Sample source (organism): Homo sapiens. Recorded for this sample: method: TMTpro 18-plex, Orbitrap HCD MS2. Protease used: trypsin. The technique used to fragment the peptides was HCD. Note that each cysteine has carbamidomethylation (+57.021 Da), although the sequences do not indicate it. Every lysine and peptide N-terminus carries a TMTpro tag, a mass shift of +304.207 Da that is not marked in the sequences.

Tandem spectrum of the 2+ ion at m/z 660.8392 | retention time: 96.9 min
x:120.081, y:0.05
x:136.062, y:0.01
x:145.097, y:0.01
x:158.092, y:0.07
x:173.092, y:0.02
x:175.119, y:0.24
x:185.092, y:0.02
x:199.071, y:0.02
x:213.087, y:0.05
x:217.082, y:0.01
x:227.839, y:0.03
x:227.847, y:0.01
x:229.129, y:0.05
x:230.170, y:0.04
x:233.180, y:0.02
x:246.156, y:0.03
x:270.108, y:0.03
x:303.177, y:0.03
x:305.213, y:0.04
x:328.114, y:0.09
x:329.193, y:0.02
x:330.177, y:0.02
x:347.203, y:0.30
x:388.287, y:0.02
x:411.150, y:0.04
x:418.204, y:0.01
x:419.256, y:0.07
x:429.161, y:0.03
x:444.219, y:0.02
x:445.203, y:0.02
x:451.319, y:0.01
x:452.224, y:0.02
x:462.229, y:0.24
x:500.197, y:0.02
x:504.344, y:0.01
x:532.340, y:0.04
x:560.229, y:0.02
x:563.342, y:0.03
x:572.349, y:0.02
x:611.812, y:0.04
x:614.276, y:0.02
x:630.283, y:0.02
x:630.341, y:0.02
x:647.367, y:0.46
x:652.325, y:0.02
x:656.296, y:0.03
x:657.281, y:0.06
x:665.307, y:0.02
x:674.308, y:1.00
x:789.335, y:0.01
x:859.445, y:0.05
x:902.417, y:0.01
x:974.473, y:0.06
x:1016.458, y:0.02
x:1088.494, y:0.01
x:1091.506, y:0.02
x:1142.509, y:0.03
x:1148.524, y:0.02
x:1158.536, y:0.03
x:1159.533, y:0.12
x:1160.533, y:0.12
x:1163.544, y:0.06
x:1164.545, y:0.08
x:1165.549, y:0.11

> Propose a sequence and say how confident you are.
NLDPDDTAR
Chance of being right: 0.99

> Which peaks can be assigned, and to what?
y6 674.308 | b3 647.367 | y3 347.203 | y1 175.119 | y4 462.229 | internal DPD 328.114 | y1-NH3 158.092 | b1 419.256 | b6 974.473 | y6-NH3 657.281 | y2-NH3 229.129 | b5 859.445 | internal DP 213.087 | b2 532.340 | cleaved tag 305.213 | internal PDDT 429.161 | y2 246.156 | y6-H2O 656.296 | internal DT-H2O 199.071 | y5-NH3 560.229 | y4-NH3 445.203 | y3-NH3 330.177 | internal DP-CO 185.092 | internal TA 173.092 | y3-H2O 329.193 | prec-NH3 2+ 652.325 | internal PDDTA 500.197 | b3-NH3 630.341 | y4-H2O 444.219 | a2 504.344 | internal TA-CO 145.097 | y7 789.335 | y8 902.417 | internal DT 217.082

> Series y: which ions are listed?
y1, y2, y3, y4, y6, y7 and y8.

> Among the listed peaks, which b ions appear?
b1, b2, b3, b5 and b6.